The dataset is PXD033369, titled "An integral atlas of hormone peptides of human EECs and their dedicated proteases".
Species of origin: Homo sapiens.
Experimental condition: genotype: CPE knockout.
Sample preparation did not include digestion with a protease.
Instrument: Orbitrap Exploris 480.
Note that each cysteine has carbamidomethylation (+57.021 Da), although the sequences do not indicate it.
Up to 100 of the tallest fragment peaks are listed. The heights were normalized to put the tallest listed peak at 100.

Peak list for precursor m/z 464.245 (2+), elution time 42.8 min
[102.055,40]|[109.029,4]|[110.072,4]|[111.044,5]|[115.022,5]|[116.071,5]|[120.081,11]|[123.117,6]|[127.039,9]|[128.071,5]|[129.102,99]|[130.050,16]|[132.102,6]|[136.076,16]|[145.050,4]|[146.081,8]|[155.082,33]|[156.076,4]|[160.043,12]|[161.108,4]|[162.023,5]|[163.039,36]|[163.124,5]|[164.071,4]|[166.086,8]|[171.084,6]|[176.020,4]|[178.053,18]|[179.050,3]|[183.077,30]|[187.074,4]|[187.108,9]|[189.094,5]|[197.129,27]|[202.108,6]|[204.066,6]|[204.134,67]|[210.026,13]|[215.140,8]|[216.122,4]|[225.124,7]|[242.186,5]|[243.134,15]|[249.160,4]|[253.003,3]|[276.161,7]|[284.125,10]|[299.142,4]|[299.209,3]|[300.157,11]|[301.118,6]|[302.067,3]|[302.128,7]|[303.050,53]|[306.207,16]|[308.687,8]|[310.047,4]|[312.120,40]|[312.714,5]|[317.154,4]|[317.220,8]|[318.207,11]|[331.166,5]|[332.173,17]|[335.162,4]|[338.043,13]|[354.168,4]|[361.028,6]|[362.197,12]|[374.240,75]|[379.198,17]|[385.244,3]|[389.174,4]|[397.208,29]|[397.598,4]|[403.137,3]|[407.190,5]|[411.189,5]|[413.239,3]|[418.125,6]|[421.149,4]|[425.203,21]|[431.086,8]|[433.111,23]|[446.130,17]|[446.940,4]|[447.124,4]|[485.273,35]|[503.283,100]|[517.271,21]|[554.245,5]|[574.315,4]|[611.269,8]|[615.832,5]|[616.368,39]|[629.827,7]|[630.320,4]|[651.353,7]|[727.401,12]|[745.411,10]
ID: (-17.03)-QAEIEGLKG
Posterior probability: 99%
Calculated mass: 926.4709 Da
Explained intensity: 44%
Cleavages seen: 6 of 8
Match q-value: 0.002
Protein match: Keratin, type II cytoskeletal 8 (KRT8, P05787)
Residues: 318-326
Protein's organism: Homo sapiens
Precursor neutral mass: 926.475 Da
Residues the ladder does not order: Q1-A2, K8-G9
Peaks accounted for: y5 (503.283); y4 (374.240); y2 (204.134); immonium E (102.055); b3 (312.120); y6 (616.368); y5-H2O (485.273); a2 (155.082); b2 (183.077); a4 (397.208); b4 (425.203); y7-H2O (727.401); IEG internal (300.157); a3 (284.125); y7 (745.411); y2-NH3 (187.108); b6 (611.269); y3 (317.220); y6++ (308.687); b5 (554.245); b4-H2O (407.190); IEGL internal (413.239); y3-H2O (299.209)